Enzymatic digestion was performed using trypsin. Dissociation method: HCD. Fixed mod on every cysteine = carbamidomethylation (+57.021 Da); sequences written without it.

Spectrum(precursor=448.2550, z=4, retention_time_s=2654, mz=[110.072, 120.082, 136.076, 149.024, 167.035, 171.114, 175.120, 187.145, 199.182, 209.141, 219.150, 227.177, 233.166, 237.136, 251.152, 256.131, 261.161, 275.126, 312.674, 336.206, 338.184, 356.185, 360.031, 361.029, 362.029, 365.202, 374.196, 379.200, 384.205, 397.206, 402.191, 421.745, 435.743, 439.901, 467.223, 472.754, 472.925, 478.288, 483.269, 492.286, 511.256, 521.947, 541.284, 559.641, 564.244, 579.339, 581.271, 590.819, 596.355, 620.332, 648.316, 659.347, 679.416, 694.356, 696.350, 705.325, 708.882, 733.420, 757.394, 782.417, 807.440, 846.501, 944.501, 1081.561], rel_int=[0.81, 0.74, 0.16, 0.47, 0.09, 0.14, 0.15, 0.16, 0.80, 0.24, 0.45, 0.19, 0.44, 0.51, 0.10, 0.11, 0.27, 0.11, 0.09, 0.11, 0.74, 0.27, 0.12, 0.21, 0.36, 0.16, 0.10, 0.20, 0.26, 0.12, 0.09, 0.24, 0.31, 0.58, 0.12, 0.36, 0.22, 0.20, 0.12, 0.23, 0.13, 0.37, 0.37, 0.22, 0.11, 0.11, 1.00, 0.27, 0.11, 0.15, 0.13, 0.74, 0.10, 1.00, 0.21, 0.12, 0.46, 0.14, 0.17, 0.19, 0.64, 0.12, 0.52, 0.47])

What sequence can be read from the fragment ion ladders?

The uncharged mass of the precursor at m/z 448.2550 (4+) is 1788.991 Da.

y series | from C-terminus | start H2O + H+ (19.018):
y1 175.120: +156.102 = R
y2 338.184: +163.064 = Y
y3 467.223: +129.039 = E
y4 581.271: +114.048 = N
y5 694.356: +113.085 = L/I
y6 807.440: +113.084 = L/I
y7 944.501: +137.061 = H
y8 1081.561: +137.060 = H
Mass difference, last y ion to MH+: 708.44 = residues not identified by this step

b ions: N-terminus first, starting mass one proton (1.007):
b2 227.177: +226.170 = tentatively L/I + L/I
b? 846.501: +619.324 = residues not identified by this step

b 227.177 plus y 1081.561 differs from the neutral mass plus two protons by 482.27 = residues not identified by this step

Putting the steps together: (226.170 Da)(482.27 Da)HHLLNEYR. This is not a full sequence. L is written for L/I.

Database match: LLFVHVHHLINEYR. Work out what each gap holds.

226.170 = LL (calculated 226.168)
482.27 = FVHV (calculated 482.264)
Whole peptide: calculated 1788.979 Da, measured 1788.991.

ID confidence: high
Annotation: 110.072 H immonium, 120.082 F immonium, 136.076 Y immonium, 175.120 y(1), 199.182 a(2), 209.141 internal-VH-CO, 227.177 b(2), 233.166 internal-LF-CO, 237.136 internal-VH, 251.152 internal-HL, 261.161 internal-LF, 275.126 internal-HH, 336.206 internal-VHV, 338.184 y(2), 374.196 internal-HVH, 384.205 internal-FVH, 439.901 y(10)³⁺, 467.223 y(3), 472.754 y(7)²⁺, 472.925 y(11)³⁺, 492.286 b(8)²⁺, 511.256 internal-HVHH, 521.947 y(12)³⁺, 541.284 y(8)²⁺, 559.641 y(13)³⁺, 564.244 y(4)-NH3, 581.271 y(4), 590.819 y(9)²⁺, 659.347 y(10)²⁺, 694.356 y(5), 708.882 y(11)²⁺, 782.417 y(12)²⁺, 807.440 y(6), 846.501 b(7), 944.501 y(7), 1081.561 y(8)